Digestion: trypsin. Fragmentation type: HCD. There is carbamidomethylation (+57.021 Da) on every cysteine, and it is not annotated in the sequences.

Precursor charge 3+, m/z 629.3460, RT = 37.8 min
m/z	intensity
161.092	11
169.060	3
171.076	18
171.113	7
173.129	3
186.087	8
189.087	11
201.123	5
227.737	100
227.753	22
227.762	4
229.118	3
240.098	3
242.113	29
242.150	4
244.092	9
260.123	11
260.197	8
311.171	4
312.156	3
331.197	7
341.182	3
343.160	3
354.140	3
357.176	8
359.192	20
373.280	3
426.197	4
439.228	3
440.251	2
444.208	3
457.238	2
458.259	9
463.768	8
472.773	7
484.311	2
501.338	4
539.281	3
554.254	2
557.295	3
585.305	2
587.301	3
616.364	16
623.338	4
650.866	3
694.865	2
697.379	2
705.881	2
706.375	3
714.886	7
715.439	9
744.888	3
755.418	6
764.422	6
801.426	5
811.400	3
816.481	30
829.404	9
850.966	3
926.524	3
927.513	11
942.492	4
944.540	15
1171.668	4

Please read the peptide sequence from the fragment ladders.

Given a precursor m/z of 629.3460 and a charge of 3+, the neutral mass equals 1885.016 Da.

With water plus a proton (19.018) as the starting point, the y ladder from the C-terminus reads:
y2 260.197: +241.179 = a gap that fits K + L/I (order open)
y3 373.280: +113.083 = L/I
y4 501.338: +128.058 = Q
y5 616.364: +115.026 = D
y6 715.439: +99.075 = V
y7 816.481: +101.042 = T
y8 944.540: +128.059 = Q
y? 1171.668: +227.128 = a gap that fits A + R, or L/I + N, or Q + V (order open)
From the end of the y ladder to the whole peptide (MH+): 714.36 = a gap, left open

b series | from N-terminus | start H+ (1.007):
b2 189.087: +188.080 = a gap that fits G + M, or S + T (order open)
b3 260.123: +71.036 = A
b4 359.192: +99.069 = V
b5 458.259: +99.067 = V
b6 587.301: +129.042 = E
b? 829.404: +242.103 = a gap that fits N + Q (order open)
b? 942.492: +113.088 = L/I

Joining the ladders at b 587.301 and y 1171.668: 128.06 = Q
Joining the ladders at b 829.404 and y 1171.668: 114.04 = maybe N, or G + G

Together the steps give [188.080]AVVEQ[114.04]LQTVDQL[241.179], with each open stretch written as its mass. L is written for L/I.

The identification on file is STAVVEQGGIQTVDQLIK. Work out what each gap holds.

188.080 = ST (calculated 188.080)
114.04 = GG (calculated 114.043)
241.179 = IK (calculated 241.179)
Whole peptide: calculated 1885.016 Da, measured 1885.016.

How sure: 99%
Peak annotations:
  260.197 y2
  373.280 y3
  501.338 y4
  616.364 y5
  715.439 y6
  816.481 y7
  944.540 y8
  472.773 y8++
  1171.668 y11
  714.886 y13++
  764.422 y14++
  189.087 b2
  260.123 b3
  359.192 b4
  458.259 b5
  587.301 b6
  829.404 b9
  942.492 b10
  484.311 y4-NH3
  926.524 y8-H2O
  927.513 y8-NH3
  463.768 y8-H2O++
  705.881 y13-H2O++
  706.375 y13-NH3++
  755.418 y14-H2O++
  171.076 b2-H2O
  242.113 b3-H2O
  341.182 b4-H2O
  440.251 b5-H2O
  811.400 b9-H2O
  161.092 a2
  331.197 a4
  623.338 parent-H2O+++
  171.113 AV internal
  173.129 TV-CO internal
  186.087 QG internal
  201.123 TV internal
  229.118 VE internal
  242.150 IQ internal
  244.092 DQ internal
  343.160 VDQ internal
  357.176 VEQ internal
  444.208 QTVD internal